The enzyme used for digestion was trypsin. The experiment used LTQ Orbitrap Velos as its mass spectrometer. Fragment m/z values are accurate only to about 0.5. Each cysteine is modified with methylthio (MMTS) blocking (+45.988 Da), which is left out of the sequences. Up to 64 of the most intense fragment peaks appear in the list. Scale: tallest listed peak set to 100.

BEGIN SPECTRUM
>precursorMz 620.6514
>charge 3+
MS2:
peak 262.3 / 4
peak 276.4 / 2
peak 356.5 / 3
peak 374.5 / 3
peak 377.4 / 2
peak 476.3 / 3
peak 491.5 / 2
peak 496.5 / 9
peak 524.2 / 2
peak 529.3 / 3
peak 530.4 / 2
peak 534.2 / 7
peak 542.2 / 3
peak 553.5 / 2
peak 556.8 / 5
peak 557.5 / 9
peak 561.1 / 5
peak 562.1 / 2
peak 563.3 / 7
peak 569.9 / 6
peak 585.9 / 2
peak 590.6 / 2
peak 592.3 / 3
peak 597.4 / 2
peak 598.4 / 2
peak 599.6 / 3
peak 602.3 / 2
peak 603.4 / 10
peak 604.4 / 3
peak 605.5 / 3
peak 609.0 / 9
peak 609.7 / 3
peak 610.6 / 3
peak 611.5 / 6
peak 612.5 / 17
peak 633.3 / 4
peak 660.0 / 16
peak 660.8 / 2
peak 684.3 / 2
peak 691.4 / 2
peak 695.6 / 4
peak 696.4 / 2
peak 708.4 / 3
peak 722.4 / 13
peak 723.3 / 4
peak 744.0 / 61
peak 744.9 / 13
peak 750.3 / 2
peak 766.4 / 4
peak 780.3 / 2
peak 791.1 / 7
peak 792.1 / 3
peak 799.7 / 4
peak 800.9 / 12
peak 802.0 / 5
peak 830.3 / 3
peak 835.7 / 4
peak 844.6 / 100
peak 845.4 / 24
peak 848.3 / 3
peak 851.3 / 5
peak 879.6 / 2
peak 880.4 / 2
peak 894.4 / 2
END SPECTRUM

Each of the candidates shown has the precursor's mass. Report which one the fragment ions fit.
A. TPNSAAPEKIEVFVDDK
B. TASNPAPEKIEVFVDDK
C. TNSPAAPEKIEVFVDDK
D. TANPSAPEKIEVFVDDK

B, namely TASNPAPEKIEVFVDDK. Count the b and y ions that match: 12 for A, 16 for B, 12 for C and 13 for D.

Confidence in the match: 99%
Interpreted peaks: 844.6 (y15^2); 744.0 (y13^2); 660.0 (y11^2); 722.4 (y6); 800.9 (y14^2); 557.5 (y15-H2O^3); 496.5 (b10-H2O^2 or y13^3); 851.3 (y7); 723.3 (y6 13C); 262.3 (y2); 476.3 (y4); 542.2 (b6)